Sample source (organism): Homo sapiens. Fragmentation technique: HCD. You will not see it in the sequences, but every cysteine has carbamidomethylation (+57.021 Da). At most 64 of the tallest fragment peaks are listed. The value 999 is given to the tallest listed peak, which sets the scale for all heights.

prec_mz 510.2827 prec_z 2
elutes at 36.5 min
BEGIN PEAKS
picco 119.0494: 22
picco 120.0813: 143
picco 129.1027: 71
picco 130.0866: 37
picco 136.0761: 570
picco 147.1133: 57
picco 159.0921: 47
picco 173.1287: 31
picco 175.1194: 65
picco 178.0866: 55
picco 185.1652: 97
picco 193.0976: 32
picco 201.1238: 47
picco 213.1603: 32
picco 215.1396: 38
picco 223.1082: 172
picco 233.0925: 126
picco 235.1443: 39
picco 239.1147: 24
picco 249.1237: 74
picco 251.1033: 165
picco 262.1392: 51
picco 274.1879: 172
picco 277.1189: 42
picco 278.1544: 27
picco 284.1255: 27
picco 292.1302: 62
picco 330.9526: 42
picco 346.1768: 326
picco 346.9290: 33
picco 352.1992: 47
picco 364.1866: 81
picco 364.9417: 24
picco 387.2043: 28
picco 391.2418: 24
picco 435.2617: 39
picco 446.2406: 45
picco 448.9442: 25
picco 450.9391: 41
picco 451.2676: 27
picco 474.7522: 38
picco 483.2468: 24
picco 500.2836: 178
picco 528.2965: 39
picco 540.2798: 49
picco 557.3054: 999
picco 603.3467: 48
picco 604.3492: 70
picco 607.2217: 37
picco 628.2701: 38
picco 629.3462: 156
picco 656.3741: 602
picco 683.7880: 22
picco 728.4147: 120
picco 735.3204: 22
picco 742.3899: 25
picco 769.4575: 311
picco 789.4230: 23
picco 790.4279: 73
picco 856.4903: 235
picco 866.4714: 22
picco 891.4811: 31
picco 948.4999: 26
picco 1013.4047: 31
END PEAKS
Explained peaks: y5 (557.3054) | y6 (656.3741) | imm(Y) (136.0761) | b3-H2O (346.1768) | y7 (769.4575) | y8 (856.4903) | y4 (500.2836) | a2 (223.1082) | y2 (274.1879) | b2 (251.1033) | b2-H2O (233.0925) | LV-CO internal (185.1652) | b3 (364.1866) | y1 (175.1194) | y5-NH3 (540.2798) | SL internal (201.1238) | LV internal (213.1603) | SL-CO internal (173.1287) | GPE internal (284.1255)
Top candidate: YSLVGPEVR, probability 99%
Calculated monoisotopic mass: 1018.5447 Da
Error: +6.0 ppm
Matched intensity: 68%
From protein: CXADR-like membrane protein (CLMP, Q9H6B4)
Residues: 333-341
Neutral mass: 1018.551 Da